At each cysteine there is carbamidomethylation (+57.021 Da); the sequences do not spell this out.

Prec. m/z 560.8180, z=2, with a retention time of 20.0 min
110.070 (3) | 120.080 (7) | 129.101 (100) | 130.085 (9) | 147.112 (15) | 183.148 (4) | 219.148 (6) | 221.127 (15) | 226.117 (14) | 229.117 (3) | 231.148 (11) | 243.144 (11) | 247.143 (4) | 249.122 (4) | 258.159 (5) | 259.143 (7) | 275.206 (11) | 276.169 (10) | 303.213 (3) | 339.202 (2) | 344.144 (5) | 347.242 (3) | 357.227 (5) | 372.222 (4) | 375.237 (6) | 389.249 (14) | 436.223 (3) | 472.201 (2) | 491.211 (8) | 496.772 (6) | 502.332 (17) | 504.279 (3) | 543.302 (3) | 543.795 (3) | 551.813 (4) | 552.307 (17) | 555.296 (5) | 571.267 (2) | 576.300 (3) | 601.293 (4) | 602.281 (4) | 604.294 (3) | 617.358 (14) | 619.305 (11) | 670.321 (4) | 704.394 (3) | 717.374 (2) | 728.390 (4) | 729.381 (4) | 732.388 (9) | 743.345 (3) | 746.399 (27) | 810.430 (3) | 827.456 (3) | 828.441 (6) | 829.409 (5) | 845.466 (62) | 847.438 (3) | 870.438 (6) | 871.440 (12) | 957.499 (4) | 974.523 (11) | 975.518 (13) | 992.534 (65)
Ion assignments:
129.101	y1-18
992.534	y8
845.466	y7
746.399	y6
552.307	precursor-17^2+
502.332	y4
147.112	y1
389.249	y3
617.358	y5
975.518	b8 iso1
974.523	b8
243.144	int(NK)
619.305	b5
275.206	y2
276.169	b2
130.085	y1-17
732.388	b6
491.211	int(FVED)
120.080	imm(F)
259.143	b2-17
375.237	b3
828.441	y7-17
496.772	y8^2+
219.148	int(FV-28)
258.159	b2-18
357.227	b3-18
829.409	b7-17
344.144	int(VED)
551.813	precursor-18^2+
247.143	int(FV)
372.222	y3-17
601.293	b5-18
728.390	y6-18
729.381	y6-17
957.499	b8-17
602.281	b5-17
504.279	b4
704.394	a6
827.456	y7-18
347.242	a3
229.117	int(VE)
472.201	int(EDIN)
Peptide: KFVEDINKK, firm, 99%
PTMs: none
Monoisotopic mass: 1119.6288 Da
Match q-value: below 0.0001

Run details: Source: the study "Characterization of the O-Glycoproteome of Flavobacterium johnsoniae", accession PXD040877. Sample organism: Flavobacterium johnsoniae UW101. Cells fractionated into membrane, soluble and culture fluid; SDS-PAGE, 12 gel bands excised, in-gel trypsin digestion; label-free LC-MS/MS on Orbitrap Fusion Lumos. Digest: trypsin. Acquisition was done on Orbitrap Fusion Lumos.